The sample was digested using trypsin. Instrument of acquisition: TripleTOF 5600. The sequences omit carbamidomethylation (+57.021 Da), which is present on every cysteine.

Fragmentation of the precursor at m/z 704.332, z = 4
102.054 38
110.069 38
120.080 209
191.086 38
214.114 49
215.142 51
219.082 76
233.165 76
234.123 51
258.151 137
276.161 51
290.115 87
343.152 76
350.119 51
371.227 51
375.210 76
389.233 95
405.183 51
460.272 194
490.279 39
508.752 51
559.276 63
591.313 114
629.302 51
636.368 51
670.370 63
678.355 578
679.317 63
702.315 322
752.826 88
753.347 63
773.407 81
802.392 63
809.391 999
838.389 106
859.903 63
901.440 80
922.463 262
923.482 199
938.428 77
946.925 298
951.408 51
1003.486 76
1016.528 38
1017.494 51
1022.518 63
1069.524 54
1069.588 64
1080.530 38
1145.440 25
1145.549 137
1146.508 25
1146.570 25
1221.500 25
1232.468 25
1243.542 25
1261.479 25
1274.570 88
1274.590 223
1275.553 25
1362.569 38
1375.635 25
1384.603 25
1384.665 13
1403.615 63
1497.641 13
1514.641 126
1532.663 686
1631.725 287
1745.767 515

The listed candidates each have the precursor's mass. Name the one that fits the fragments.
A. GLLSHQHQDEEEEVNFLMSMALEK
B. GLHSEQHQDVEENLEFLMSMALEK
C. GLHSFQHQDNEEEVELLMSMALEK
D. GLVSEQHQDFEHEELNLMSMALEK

GLLSHQHQDEEEEVNFLMSMALEK, choice A. b and y ions that find a matching peak: 18 for A, 9 for B, 7 for C and 7 for D.

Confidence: 99%
What each peak is:
809.39 → y7
1532.66 → b13
678.36 → y6
1745.77 → b15
702.32 → b12^2
946.93 → b16^2
1631.73 → b14
922.46 → y8
120.08 → imm(F)
460.27 → y4
1145.55 → b10
1514.64 → b13-18
591.31 → y5
389.23 → y3
1274.57 → b11
290.12 → internal-SMA
773.41 → b7
938.43 → b16-17^2
1403.62 → b12
1069.52 → y9
350.12 → internal-MSM
371.23 → b4
508.75 → b9^2
490.28 → b5-18
102.05 → imm(E)
110.07 → imm(H)